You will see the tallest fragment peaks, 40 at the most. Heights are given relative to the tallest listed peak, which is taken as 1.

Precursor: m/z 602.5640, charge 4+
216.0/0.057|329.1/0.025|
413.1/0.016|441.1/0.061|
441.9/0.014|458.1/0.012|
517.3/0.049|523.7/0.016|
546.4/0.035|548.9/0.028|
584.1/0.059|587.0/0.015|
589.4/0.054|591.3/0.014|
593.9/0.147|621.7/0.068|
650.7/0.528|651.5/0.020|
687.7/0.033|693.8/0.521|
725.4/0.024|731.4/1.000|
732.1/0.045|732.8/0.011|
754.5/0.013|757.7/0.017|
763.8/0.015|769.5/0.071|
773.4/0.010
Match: TNLESILSYPKDFTCVHQALK
Reliability: 99%
PTMs: none; Chemical formula: C108H171N27O33S; Precursor error: +0.6 ppm; From protein: Plasma protease C1 inhibitor (SERPING1, P05155); Organism: Homo sapiens; Observed mass: 2406.227 Da; Residues whose order the peaks leave open: E4-S5, S8-K21
Annotation: 546.4 = y14(3+); 584.1 = y15(3+); 621.7 = y16(3+); 731.4 = y19(3+); 769.5 = y20(3+); 216.0 = b2; 329.1 = b3; 650.7 = y17(3+) or b17(3+); 693.8 = y12(2+) or y18(3+)

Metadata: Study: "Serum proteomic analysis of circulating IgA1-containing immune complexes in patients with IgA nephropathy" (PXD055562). Material from Homo sapiens was analysed. Protease: trypsin. The mass spectrometer was LTQ Orbitrap Velos. Low-resolution MS/MS; allow 0.5 m/z on fragment masses.